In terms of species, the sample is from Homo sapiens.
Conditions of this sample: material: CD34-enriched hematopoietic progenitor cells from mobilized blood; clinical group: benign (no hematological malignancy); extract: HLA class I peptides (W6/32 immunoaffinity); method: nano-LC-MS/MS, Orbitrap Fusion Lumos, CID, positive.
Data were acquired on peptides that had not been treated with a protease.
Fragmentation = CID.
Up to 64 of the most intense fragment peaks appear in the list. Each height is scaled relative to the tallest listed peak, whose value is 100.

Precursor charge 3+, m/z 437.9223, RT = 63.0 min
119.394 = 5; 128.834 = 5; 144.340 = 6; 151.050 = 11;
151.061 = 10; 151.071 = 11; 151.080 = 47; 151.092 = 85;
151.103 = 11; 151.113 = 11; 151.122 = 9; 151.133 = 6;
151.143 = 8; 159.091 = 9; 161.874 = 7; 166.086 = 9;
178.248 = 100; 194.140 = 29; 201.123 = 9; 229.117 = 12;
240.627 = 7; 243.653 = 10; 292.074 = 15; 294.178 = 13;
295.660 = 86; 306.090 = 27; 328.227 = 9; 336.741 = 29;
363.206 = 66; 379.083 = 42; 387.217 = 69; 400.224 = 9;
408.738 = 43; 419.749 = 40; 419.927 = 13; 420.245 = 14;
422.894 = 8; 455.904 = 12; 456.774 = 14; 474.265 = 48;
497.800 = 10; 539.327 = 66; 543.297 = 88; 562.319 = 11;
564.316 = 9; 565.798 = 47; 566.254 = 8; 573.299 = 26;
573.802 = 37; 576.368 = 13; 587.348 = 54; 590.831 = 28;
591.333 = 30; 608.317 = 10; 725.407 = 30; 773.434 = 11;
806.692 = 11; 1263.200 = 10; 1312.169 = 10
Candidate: RTLPAWIREGL (99%)
Modifications: none; Formula: C60H98N18O15; Theoretical neutral mass: 1310.7459 Da; Error: -0.6 ppm; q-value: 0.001; From protein: Arginine/serine-rich protein PNISR (PNISR, Q8TF01); Residues: 230-240; Organism: Homo sapiens; Residues whose order the peaks leave open: R1-A5
Fragment ions: imm(W) at 159.091, y5 2+ at 294.178, b6 2+ at 363.206, y6 2+ at 387.217, b7 2+ at 419.749, y4 at 474.265, b8 2+ at 497.800, b5 at 539.327, b9 2+ at 562.319, y5 at 587.348, b10 2+ at 590.831, b10 2+ 13C at 591.333, b6 at 725.407, y6 at 773.434